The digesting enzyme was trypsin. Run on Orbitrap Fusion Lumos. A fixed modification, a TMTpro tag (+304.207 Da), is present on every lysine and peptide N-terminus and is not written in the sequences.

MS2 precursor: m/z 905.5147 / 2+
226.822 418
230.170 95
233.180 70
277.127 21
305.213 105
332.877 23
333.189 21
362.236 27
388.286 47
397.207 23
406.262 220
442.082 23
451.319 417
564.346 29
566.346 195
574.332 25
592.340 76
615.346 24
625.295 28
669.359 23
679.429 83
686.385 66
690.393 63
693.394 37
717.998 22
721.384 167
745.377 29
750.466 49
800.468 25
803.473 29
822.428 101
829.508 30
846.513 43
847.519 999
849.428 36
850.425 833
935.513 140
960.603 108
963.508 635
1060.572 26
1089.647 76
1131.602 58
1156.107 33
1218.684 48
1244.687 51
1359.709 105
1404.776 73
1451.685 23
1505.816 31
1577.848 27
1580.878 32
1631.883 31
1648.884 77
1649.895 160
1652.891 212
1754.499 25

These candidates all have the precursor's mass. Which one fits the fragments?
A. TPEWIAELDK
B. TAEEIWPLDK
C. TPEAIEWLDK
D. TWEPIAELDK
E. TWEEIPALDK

Candidate E, TWEEIPALDK. Count of matched b and y ions: 8 for A, 8 for B, 8 for C, 12 for D and 17 for E.

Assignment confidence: secure
Assigned peaks:
- tag ion, 305.213
- int. PALD, 397.207
- b1, 406.262
- y1, 451.319
- a2, 564.346
- y2, 566.346
- b2-18, 574.332
- b2, 592.340
- y3, 679.429
- a3, 693.394
- b3, 721.384
- y4, 750.466
- a4, 822.428
- y5-18, 829.508
- y5, 847.519
- b4, 850.425
- a5, 935.513
- y6, 960.603
- b5, 963.508
- y7, 1089.647
- b7, 1131.602
- y8, 1218.684
- b8, 1244.687
- b9, 1359.709
- y9, 1404.776